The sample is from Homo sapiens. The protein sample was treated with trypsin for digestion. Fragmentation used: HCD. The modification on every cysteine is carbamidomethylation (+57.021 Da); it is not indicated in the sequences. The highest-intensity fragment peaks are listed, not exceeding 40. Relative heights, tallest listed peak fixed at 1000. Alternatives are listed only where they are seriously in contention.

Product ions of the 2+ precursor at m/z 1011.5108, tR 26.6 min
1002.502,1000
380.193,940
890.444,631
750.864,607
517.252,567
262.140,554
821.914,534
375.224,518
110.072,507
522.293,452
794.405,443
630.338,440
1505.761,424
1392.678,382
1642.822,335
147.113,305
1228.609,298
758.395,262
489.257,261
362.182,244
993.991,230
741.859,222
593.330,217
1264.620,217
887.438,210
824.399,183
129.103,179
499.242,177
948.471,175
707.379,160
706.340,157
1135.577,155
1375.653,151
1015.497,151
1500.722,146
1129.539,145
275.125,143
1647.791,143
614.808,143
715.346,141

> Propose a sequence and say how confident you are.
ELHHLQEQNVSNAFLDK (prob. 0.99)

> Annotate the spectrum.
147.11 = y1 | 262.14 = y2 | 375.22 = y3 | 522.29 = y4 | 593.33 = y5 | 707.38 = y6 | 794.41 = y7 | 1135.58 = y10 | 1264.62 = y11 | 1392.68 = y12 | 1505.76 = y13 | 1642.82 = y14 | 821.91 = y14²⁺ | 890.44 = y15²⁺ | 380.19 = b3 | 517.25 = b4 | 630.34 = b5 | 758.40 = b6 | 887.44 = b7 | 1015.50 = b8 | 1129.54 = b9 | 1228.61 = b10 | 614.81 = b10²⁺ | 715.35 = b12²⁺ | 1500.72 = b13 | 750.86 = b13²⁺ | 1647.79 = b14 | 824.40 = b14²⁺ | 129.10 = y1-H2O | 1375.65 = y12-NH3 | 362.18 = b3-H2O | 499.24 = b4-H2O | 706.34 = b12-H2O²⁺ | 741.86 = b13-H2O²⁺ | 489.26 = a4 | 1002.50 = precursor-H2O²⁺ | 275.13 = int(HH) | 110.07 = imm(H)

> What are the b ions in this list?
b3, b4, b5, b6, b7, b8, b9, b10, b12, b13 and b14.

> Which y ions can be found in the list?
y1, y2, y3, y4, y5, y6, y7, y10, y11, y12, y13, y14 and y15.

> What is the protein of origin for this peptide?
Ceruloplasmin (CP, P00450), residues 754 to 770.